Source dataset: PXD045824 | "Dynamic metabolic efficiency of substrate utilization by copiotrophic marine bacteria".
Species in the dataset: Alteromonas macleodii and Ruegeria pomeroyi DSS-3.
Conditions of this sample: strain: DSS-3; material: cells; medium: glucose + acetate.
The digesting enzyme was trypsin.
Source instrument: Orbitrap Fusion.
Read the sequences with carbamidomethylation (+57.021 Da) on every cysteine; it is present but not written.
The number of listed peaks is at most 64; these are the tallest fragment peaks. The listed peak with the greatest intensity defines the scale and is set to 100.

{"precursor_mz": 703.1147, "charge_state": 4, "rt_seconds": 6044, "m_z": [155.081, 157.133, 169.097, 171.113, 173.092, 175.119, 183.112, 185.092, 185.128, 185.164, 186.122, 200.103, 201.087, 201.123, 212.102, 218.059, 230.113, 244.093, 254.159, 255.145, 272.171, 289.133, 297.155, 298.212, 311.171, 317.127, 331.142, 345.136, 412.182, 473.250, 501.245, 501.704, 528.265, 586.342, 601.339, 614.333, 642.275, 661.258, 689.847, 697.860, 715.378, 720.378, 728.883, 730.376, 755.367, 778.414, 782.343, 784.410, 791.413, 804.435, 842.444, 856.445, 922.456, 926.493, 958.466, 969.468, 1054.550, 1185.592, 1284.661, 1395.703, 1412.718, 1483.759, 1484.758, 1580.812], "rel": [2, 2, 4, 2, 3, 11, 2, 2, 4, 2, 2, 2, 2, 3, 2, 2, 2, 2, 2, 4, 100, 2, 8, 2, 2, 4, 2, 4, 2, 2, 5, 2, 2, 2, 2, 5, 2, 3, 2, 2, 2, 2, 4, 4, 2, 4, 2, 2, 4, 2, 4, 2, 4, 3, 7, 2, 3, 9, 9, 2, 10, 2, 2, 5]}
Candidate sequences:
1. LAICGVTGADPAQVMTRPAVAETIDPR: 90%
Calculated monoisotopic mass: 2808.4262 Da; Matched intensity: 66%; Cleavages seen: 11 of 26; Organism: Ruegeria pomeroyi; Precursor neutral mass: 2808.430 Da; Order not shown by the fragments: L1-A2, C4-V6, G8-D10, P11-A12, M15-A21, E22-D25
Identified fragments:
- 175.119: y1
- 272.171: y2
- 730.376: y6
- 728.883: y13^2
- 778.414: y14^2
- 842.444: y15^2
- 926.493: y17^2
- 185.128: b2
- 298.212: b3
- 614.333: b6
- 715.378: b7
- 958.466: b10
- 254.159: y2-H2O
- 255.145: y2-NH3
- 720.378: y13-NH3^2
- 157.133: a2
- 169.097: int PA
- 171.113: int AV
- 173.092: int AE-CO
- 183.112: int VT-H2O
- 200.103: int AQ
- 201.087: int AE
- 201.123: int VT
- 212.102: int TGA-H2O
- 218.059: int CG
- 230.113: int TGA
- 244.093: int GAD
- 297.155: int PAQ
- 317.127: int CGV
- 331.142: int ICG
- 412.182: int DPAQ